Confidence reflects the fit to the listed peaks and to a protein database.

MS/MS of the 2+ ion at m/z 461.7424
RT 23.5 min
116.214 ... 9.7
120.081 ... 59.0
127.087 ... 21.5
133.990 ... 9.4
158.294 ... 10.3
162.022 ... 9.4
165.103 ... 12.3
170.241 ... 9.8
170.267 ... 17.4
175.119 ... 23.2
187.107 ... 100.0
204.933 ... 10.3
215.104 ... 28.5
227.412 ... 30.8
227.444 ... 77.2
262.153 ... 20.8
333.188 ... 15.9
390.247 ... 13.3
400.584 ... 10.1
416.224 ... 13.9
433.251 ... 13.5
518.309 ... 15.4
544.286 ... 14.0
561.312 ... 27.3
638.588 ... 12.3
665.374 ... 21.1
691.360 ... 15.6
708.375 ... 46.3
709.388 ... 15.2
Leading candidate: DVFQK(+43.01)SR
Confidence in the match: strong, 90%
Runners-up: none found
PTMs: carbamylation on K5
Formula: C39H63N13O13
Precursor error: +3.7 ppm
Matched intensity: 53%
Cleavages seen: 5 of 6
Source protein: TAF6-like RNA polymerase II p300/CBP-associated factor-associated factor 65 kDa subunit 6L (TAF6L, Q9Y6J9)
Location: 545-551
Order taken from the database: D1-V2
Marked peaks:
  175.12 y1 +R
  262.15 y2 +S
  433.25 y3 +K(+43.01)
  561.31 y4 +Q
  708.38 y5 +F
  215.10 b2 +DV
  416.22 y3-NH3
  544.29 y4-NH3
  691.36 y5-NH3
  187.11 a2
  120.08 imm(F)

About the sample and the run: Species sampled: Homo sapiens. Experimental condition: strain: HEK293T; material: cells; genotype: nuclear polyG-EGFP overexpression; treatment: transfection with polyG-EGFP plasmid; time: 48 hours post transfection; extract: purified sarcosyl-insoluble inclusion fraction. The enzyme used for digestion was trypsin. Note that the data were acquired on timsTOF Pro with HCD fragmentation.